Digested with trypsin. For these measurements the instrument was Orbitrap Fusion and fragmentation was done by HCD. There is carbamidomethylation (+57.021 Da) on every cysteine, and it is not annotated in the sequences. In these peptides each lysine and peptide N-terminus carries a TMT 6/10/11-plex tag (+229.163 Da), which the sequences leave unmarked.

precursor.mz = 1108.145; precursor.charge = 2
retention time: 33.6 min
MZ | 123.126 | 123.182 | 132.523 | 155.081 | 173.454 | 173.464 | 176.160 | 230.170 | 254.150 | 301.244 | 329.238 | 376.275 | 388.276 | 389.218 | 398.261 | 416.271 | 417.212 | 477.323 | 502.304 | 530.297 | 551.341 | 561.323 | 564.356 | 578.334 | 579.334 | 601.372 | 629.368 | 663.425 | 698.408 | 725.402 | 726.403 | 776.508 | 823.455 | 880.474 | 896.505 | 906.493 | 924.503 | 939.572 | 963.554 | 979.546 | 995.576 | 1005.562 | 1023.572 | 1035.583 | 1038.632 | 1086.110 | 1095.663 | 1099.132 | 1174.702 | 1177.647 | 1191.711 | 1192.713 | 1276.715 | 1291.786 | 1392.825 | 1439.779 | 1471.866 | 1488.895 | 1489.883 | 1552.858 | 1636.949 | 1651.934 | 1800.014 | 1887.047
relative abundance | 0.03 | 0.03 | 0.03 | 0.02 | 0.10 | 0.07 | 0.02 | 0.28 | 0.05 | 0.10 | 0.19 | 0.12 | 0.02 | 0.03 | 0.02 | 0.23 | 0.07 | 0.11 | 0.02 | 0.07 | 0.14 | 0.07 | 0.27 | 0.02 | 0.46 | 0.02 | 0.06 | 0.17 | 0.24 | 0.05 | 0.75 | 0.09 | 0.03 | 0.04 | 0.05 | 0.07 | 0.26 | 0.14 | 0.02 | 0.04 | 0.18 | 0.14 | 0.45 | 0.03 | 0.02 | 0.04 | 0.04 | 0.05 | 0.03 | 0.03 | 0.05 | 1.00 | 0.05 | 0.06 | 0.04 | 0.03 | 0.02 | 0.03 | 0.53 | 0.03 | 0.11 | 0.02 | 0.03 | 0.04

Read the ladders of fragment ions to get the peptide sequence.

Converting the precursor at m/z 1108.145 (2+) to neutral mass gives 2214.275 Da.

We read the y series from the C-terminus, starting from water plus a proton (19.018):
y1 376.275: +357.257 = K(+229.16)
y2 477.323: +101.048 = T
y3 564.356: +87.033 = S
y4 663.425: +99.069 = V
y5 776.508: +113.083 = L/I
y6 939.572: +163.064 = Y
y7 1038.632: +99.060 = V
y8 1095.663: +57.031 = G
y9 1192.713: +97.050 = P
y10 1291.786: +99.073 = V
y11 1392.825: +101.039 = T
y12 1489.883: +97.058 = P
y13 1636.949: +147.066 = F
y14 1800.014: +163.065 = Y
y15 1887.047: +87.033 = S
Step from the final y ion to the whole peptide (MH+): 328.24 = V with the terminal +229.16

The b ions, taken from the N-terminus, build up from a proton (1.007):
b1 329.238: +328.231 = V with the terminal +229.16
b2 416.271: +87.033 = S
b3 579.334: +163.063 = Y
b4 726.403: +147.069 = F
b5 823.455: +97.052 = P
b6 924.503: +101.048 = T
b7 1023.572: +99.069 = V
b9 1177.647: +154.075 = a gap that could be G + P
b10 1276.715: +99.068 = V
b11 1439.779: +163.064 = Y
b12 1552.858: +113.079 = L/I
b13 1651.934: +99.076 = V
Between the last b ion and the whole peptide (MH+ - H2O): 545.34 = a stretch of undetermined residues

For the matched peptide, VSYFPTVPGVYIVSTK, the calculated mass is 2214.271 Da. The mass differences alone cannot distinguish L from I.

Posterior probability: 99%
Ion assignments:
155.081,int PG
230.170,cleaved tag
254.150,int VPG
301.244,a1
329.238,b1
376.275,y1
388.276,a2
398.261,b2-H2O
416.271,b2
417.212,int PGVY
477.323,y2
530.297,int PGVYI
551.341,a3
561.323,b3-H2O
564.356,y3
579.334,b3
629.368,int PGVYIV
663.425,y4
698.408,a4
726.403,b4
776.508,y5
823.455,b5
896.505,a6
906.493,b6-H2O
924.503,b6
939.572,y6
995.576,a7
1005.562,b7-H2O
1023.572,b7
1038.632,y7
1095.663,y8
1099.132,parent-H2O^2+
1174.702,y9-H2O
1177.647,b9
1192.713,y9
1276.715,b10
1291.786,y10
1392.825,y11
1439.779,b11
1471.866,y12-H2O
1489.883,y12
1552.858,b12
1636.949,y13
1651.934,b13
1800.014,y14
1887.047,y15